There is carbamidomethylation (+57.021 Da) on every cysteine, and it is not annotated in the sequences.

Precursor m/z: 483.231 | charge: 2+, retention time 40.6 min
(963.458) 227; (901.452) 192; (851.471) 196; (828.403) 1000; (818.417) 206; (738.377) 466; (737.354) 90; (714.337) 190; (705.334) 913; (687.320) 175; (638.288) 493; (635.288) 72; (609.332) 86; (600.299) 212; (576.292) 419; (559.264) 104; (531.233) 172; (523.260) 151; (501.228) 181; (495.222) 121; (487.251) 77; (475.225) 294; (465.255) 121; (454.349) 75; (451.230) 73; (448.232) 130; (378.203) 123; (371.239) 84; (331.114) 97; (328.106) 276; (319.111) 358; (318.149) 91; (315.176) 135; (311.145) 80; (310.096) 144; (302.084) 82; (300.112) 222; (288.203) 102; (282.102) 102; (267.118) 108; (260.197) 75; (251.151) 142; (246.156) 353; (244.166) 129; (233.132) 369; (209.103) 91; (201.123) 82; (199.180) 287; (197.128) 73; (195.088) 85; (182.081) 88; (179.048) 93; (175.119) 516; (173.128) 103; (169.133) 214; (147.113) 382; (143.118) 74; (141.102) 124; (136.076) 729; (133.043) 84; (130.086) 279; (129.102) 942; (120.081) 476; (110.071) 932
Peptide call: M[+15.9949]IEQCLR
Chance of being right: 99%
Elemental formula: C38H68N12O13S2
Calculated monoisotopic mass: 964.4470 Da
Matched intensity: 21%
Cleavages seen: 6 of 6
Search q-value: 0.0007
Ions assigned:
ion	m/z
y5+	705.334
y1+	175.119
y4+	576.292
a2+	233.132
y6+	818.417
y5-H2O+	687.320
y3+	448.232
y4-NH3+	559.264
y2+	288.203
imm C(cam)	133.043
b2-CH4SO+	197.128
parent-CH4SO++	451.230

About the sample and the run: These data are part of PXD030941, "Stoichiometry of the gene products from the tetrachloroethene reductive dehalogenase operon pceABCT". Peptides were produced with trypsin as the protease. Instrument of acquisition: Orbitrap Exploris 480.